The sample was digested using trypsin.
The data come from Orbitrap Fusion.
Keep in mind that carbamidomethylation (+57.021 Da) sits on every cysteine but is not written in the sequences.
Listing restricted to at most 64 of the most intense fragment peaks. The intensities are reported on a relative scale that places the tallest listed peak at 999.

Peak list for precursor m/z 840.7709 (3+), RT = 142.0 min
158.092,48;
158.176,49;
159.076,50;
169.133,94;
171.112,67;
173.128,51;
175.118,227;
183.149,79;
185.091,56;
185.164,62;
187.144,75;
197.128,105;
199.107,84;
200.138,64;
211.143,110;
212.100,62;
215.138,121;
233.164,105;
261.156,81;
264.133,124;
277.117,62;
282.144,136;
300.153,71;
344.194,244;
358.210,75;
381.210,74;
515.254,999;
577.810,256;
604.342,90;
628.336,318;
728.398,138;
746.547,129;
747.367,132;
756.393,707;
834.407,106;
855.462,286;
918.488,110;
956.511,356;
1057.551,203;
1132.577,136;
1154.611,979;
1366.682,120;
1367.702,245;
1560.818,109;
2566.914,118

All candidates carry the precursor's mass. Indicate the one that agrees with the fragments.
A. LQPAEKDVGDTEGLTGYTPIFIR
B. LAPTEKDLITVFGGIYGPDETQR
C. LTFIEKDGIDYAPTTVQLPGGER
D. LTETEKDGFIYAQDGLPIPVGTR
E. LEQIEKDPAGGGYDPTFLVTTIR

C

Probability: 0.99
What each peak is: 175.118 is y1, 515.254 is y5, 628.336 is y6, 756.393 is y7, 855.462 is y8, 956.511 is y9, 1057.551 is y10, 1154.611 is y11, 577.810 is y11 2+, 215.138 is b2, 1132.577 is b10, 1366.682 is b12, 158.092 is y1-NH3, 197.128 is b2-H2O, 344.194 is b3-H2O, 187.144 is a2, 171.112 is internal GI, 183.149 is internal LP-CO, 199.107 is internal PT, 211.143 is internal LP, 212.100 is internal PGG, 233.164 is internal FI-CO, 261.156 is internal FI, 282.144 is internal PTT-H2O, 300.153 is internal PTT